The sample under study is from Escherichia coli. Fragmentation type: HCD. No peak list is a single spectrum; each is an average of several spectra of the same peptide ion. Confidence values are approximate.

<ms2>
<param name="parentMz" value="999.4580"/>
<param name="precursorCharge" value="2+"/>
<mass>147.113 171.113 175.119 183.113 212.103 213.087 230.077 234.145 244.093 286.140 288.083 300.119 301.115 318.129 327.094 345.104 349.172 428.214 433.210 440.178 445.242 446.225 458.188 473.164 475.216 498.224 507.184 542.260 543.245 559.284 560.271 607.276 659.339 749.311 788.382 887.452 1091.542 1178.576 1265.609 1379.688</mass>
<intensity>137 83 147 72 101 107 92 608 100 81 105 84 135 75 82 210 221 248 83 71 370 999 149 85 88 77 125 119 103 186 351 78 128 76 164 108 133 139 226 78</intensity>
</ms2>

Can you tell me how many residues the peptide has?
The peptide is 19 residues long.

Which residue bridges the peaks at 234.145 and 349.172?
The gap amounts to 115.027; the matching residue is asparagine (N) with deamidation at residue mass 115.027.

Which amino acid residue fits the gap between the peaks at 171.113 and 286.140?
gap=115.027; residue=aspartate (D); residue mass=115.027

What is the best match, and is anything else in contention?
IGDGDQFSSGFVEVNPN(deam)SK (0.95)

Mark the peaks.
y1 (147.113), b2 (171.113), internal NP (212.103), internal PN(deam) (213.087), internal GDG (230.077), y2 (234.145), internal DQ (244.093), b3 (286.140), internal DGD (288.083), internal PN(deam)S (300.119), internal GDQ (301.115), internal GDGD (345.104), y3 (349.172), y4-H2O (428.214), internal GFVE (433.210), b5-H2O (440.178), y4 (446.225), b5 (458.188), y5-H2O (542.260), y5-NH3 (543.245), y5 (560.271), y6 (659.339), y7 (788.382), y8 (887.452), y10 (1091.542), y11 (1178.576), y12 (1265.609)

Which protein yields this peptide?
Disulfide-bond oxidoreductase YghU (yghU, Q46845), residues 82 to 100.

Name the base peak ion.
m/z 446.225 = y4; the last 4 residues (PNSK), charge 1+.

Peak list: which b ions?
b2, b3 and b5.

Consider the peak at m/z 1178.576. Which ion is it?
m/z 1178.576 is labelled y11, which refers to the last 11 residues (SGFVEVNPNSK), charge 1+.